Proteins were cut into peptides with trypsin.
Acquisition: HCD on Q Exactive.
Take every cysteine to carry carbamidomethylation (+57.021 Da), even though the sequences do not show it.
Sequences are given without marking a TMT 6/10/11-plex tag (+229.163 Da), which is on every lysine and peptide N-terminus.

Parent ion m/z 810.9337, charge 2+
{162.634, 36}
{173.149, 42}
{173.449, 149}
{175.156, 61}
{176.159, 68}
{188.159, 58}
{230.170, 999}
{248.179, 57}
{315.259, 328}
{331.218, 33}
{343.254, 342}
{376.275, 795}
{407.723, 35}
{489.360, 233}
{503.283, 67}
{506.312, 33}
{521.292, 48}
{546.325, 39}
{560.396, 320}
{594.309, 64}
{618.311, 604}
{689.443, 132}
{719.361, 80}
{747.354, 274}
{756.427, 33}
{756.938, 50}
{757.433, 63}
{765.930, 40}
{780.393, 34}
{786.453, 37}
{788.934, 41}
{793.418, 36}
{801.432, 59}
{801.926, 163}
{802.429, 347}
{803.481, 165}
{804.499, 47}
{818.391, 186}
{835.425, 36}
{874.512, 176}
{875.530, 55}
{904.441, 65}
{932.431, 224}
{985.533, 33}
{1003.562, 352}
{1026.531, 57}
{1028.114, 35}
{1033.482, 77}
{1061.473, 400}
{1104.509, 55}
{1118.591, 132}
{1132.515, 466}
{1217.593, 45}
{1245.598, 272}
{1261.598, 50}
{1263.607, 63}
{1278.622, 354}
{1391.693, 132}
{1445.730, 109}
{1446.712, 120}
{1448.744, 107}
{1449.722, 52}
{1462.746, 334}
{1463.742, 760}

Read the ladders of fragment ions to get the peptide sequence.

Precursor m/z 810.9337, charge 2+, neutral mass 1619.853 Da.

y series, reading in from the C-terminus, initial value water plus a proton (19.018):
y1 376.275: +357.257 = K(+229.16)
y2 489.360: +113.085 = L/I
y3 560.396: +71.036 = A
y4 689.443: +129.047 = E
y5 803.481: +114.038 = N
y6 874.512: +71.031 = A
y7 1003.562: +129.050 = E
y8 1118.591: +115.029 = D
y9 1278.622: +160.031 = C(+57.02)
Last y ion to whole peptide (MH+): 342.24 = L/I with the terminal +229.16

Reading the b ions from the N-terminus, with a proton (1.007) as the start:
b1 343.254: +342.247 = L/I with the terminal +229.16
b2 503.283: +160.029 = C(+57.02)
b3 618.311: +115.028 = D
b4 747.354: +129.043 = E
b5 818.391: +71.037 = A
b6 932.431: +114.040 = N
b7 1061.473: +129.042 = E
b8 1132.515: +71.042 = A
b9 1245.598: +113.083 = L/I
From the final b ion to the whole peptide (MH+ minus water): 357.25 = K(+229.16)

The peptide that matches is ICDEANEAIK, with a calculated mass of 1619.859 Da. These steps cannot tell L from I.

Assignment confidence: near certain
Fragment ions:
m/z 230.170: intact tag
m/z 376.275: y1
m/z 618.311: b3
m/z 1132.515: b8
m/z 1061.473: b7
m/z 1278.622: y9
m/z 1003.562: y7
m/z 802.429: precursor-NH3^2
m/z 343.254: b1
m/z 315.259: a1
m/z 560.396: y3
m/z 747.354: b4
m/z 1245.598: b9
m/z 489.360: y2
m/z 932.431: b6
m/z 818.391: b5
m/z 874.512: y6
m/z 803.481: y5
m/z 801.926: precursor-H2O^2
m/z 689.443: y4
m/z 1118.591: y8
m/z 719.361: a4
m/z 1033.482: a7
m/z 503.283: b2
m/z 904.441: a6
m/z 1261.598: y9-NH3
m/z 786.453: y5-NH3